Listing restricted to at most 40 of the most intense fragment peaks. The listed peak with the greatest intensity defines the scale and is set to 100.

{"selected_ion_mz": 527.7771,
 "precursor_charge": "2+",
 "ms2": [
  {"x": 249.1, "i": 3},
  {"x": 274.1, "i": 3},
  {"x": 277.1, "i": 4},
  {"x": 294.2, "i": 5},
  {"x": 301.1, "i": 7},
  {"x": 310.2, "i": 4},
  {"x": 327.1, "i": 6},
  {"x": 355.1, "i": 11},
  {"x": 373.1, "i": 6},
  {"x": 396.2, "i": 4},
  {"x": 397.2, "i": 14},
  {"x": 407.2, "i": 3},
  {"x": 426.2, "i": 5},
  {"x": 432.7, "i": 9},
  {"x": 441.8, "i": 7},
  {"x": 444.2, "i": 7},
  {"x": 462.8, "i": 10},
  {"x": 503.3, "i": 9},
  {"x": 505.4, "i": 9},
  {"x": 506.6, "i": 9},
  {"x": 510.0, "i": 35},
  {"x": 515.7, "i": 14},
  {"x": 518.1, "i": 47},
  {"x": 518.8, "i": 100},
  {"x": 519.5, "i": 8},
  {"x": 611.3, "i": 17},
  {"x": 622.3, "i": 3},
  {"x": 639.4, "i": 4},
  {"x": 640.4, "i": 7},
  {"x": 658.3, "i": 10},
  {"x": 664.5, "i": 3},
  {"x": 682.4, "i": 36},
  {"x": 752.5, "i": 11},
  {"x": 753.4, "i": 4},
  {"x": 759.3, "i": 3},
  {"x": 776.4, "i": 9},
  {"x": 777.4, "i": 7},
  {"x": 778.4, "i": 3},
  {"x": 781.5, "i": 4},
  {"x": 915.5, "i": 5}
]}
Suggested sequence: GDTVATLSER(+6) (confidence 0.99)
Mods: a heavy SILAC label on R10
Chemical formula: C36[13C]6H73N13O18
Theoretical neutral mass: 1053.5398 Da
Precursor error: -0.1 ppm
Intensity explained: 51%
From protein: Trifunctional purine biosynthetic protein adenosine-3 (GART, P22102)
Organism: Homo sapiens
Measured neutral mass: 1053.540 Da
Marked peaks: [(518.8, "precursor-H2O++"), (682.4, "y6"), (611.3, "y5"), (397.2, "y3"), (355.1, "b4-H2O"), (658.3, "b7"), (432.7, "y8-H2O++"), (444.2, "b5"), (441.8, "y8++"), (640.4, "b7-H2O"), (373.1, "b4"), (426.2, "b5-H2O"), (781.5, "y7"), (310.2, "y2"), (274.1, "b3")]

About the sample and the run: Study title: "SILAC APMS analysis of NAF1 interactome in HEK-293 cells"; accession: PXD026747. The sample was sourced from Homo sapiens. Experimental condition: strain: Flp-In T-REx 293; material: cells; time: 3 h induction. Enzyme used for proteolysis: trypsin. Instrument: LTQ Orbitrap Elite. Expect fragment mass errors of up to 0.5 m/z.